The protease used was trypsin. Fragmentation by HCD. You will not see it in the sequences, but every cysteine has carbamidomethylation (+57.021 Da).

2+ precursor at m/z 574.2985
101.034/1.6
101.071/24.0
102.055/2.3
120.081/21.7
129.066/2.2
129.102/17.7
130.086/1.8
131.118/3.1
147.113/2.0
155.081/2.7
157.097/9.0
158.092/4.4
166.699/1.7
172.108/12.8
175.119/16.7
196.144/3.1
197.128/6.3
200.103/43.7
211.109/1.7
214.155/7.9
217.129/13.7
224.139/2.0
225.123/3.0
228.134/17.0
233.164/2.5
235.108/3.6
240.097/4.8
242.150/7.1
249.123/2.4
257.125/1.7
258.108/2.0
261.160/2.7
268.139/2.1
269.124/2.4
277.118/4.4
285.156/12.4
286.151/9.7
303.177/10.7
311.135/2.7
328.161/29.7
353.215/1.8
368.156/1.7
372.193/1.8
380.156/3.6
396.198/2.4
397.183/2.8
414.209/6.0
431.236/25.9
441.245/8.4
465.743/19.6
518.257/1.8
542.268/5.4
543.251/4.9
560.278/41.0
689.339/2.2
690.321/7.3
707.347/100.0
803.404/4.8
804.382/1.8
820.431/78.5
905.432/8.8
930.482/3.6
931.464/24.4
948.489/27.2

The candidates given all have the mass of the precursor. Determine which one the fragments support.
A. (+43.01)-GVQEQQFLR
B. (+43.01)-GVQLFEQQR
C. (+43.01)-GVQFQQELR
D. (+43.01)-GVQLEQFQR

B ((+43.01)-GVQLFEQQR). Counting the matched b and y ions gives 6 for A, 11 for B, 6 for C and 9 for D.

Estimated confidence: 99%
Assignments: {"101.034": "b1", "101.071": "Imm-Q", "102.055": "Imm-E", "120.081": "Imm-F", "158.092": "y1-17", "172.108": "a2", "175.119": "y1", "200.103": "b2", "214.155": "int. QL-28", "228.134": "int. VQ", "233.164": "int. LF-28", "240.097": "int. EQ-18", "242.150": "int. QL", "249.123": "int. FE-28", "257.125": "int. QQ", "258.108": "int. EQ", "261.160": "int. LF", "277.118": "int. FE", "286.151": "y2-17", "303.177": "y2", "311.135": "b3-17", "328.161": "b3", "414.209": "y3-17", "431.236": "y3", "441.245": "b4", "465.743": "y7-18^2", "518.257": "int. QLFE", "542.268": "y4-18", "543.251": "y4-17", "560.278": "y4", "689.339": "y5-18", "690.321": "y5-17", "707.347": "y5", "803.404": "y6-17", "820.431": "y6", "930.482": "y7-18", "931.464": "y7-17", "948.489": "y7"}